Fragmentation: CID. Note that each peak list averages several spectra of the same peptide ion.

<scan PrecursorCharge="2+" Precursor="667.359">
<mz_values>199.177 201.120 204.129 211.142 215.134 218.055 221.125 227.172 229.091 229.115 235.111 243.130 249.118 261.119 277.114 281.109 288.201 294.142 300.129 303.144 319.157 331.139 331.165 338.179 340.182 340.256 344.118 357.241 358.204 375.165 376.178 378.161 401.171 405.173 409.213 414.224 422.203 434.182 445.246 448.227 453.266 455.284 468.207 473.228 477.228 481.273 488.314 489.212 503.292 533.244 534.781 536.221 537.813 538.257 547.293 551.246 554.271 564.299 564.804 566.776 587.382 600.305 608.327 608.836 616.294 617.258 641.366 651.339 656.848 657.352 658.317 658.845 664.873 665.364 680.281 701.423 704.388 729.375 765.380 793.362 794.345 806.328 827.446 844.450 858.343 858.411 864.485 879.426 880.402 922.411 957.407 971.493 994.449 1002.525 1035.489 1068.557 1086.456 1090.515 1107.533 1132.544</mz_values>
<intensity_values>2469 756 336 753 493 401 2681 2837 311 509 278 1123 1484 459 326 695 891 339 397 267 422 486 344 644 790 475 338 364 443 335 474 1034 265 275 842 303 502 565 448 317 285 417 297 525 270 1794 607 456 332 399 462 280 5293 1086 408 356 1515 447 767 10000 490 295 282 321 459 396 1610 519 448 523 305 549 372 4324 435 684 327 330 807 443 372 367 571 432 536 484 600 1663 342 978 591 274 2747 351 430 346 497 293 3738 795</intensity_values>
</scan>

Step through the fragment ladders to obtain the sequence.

For precursor m/z 667.359 and charge 2+: neutral mass 1332.703 Da.

From the C-terminus, the y series, with water plus one proton (19.018) as its origin:
y2 338.179: +319.161 = a mass that would fit R + Y
y3 409.213: +71.034 = A
y4 538.257: +129.044 = E
y5 651.339: +113.082 = L/I
y6 765.380: +114.041 = N
y7 879.426: +114.046 = N
y8 994.449: +115.023 = D
y9 1107.533: +113.084 = L/I
MH+ - last y ion: 226.18 = a gap consistent with L/I + L/I

The b ions, taken from the N-terminus, build up from a proton (1.007):
b2 227.172: +226.165 = a gap consistent with L/I + L/I
b3 340.256: +113.084 = L/I
b4 455.284: +115.028 = D

What the steps support is [gap 226.165]LDNNLEA[gap 319.161]; they leave the rest open. L = Leu or Ile.

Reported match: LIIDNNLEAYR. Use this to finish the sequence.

LI weighs 226.168, for the gap of 226.165.
YR weighs 319.164, for the gap of 319.161.
Total: 1332.704 Da calculated, 1332.703 Da from the precursor.

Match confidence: almost certain, 99%
Peaks accounted for: a2 = 199.177; b2 = 227.172; y2 = 338.179; b3 = 340.256; int DNN = 344.118; y3 = 409.213; b4 = 455.284; int LEAY = 477.228; y8-NH3^2 = 489.212; y4 = 538.257; y9^2 = 554.271; y5 = 651.339; prec-NH3^2 = 658.845; y6 = 765.380; y7 = 879.426; y8 = 994.449; y9-NH3 = 1090.515; y9 = 1107.533